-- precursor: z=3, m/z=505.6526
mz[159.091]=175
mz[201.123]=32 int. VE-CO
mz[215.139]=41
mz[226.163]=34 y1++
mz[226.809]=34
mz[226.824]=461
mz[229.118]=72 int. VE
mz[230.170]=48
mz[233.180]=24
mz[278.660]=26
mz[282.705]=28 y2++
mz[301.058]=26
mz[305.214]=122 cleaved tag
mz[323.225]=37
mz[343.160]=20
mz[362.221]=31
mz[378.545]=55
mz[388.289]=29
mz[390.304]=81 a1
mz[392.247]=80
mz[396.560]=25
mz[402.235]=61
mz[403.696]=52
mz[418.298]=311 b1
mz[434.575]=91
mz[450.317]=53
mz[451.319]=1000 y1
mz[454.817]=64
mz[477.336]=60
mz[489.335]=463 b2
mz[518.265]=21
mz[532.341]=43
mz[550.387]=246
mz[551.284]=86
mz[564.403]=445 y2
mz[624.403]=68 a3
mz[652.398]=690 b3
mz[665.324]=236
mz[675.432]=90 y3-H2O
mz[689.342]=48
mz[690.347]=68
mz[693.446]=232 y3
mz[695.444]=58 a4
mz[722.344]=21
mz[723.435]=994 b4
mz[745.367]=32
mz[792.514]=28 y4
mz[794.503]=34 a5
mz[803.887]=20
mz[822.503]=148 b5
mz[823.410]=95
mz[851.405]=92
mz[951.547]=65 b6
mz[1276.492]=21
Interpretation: [TMTpro]-IAYAVELK[TMTpro]
Certainty: 0.99
Modifications: a TMTpro tag on the N-terminus and a TMTpro tag on K8 | Elemental formula: C59[13C]14H121N11[15N]4O18 | Calculated monoisotopic mass: 1513.9365 Da | Mass error: -0.4 ppm | Backbone bonds with an ion: 7 of 7 | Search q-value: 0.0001 | Protein: Transglycosylase SLT domain-containing protein (Bd0645, Q6MQ40) | Protein positions: 134-141 | Taxon: Bdellovibrio bacteriovorus | Precursor neutral mass: 1513.936 Da | Order not fixed by the main ion series: none

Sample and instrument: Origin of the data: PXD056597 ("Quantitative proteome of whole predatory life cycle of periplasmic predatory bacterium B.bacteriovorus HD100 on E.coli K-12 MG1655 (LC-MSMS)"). This one is from Bdellovibrio bacteriovorus HD100. Recorded for this sample: strain: HD100 and K-12 MG1655; material: cell pellet; genotype: wild type; medium: Ca/HEPES buffer. Peptides were produced with trypsin as the protease. Mass spectrometer: Orbitrap Fusion Lumos.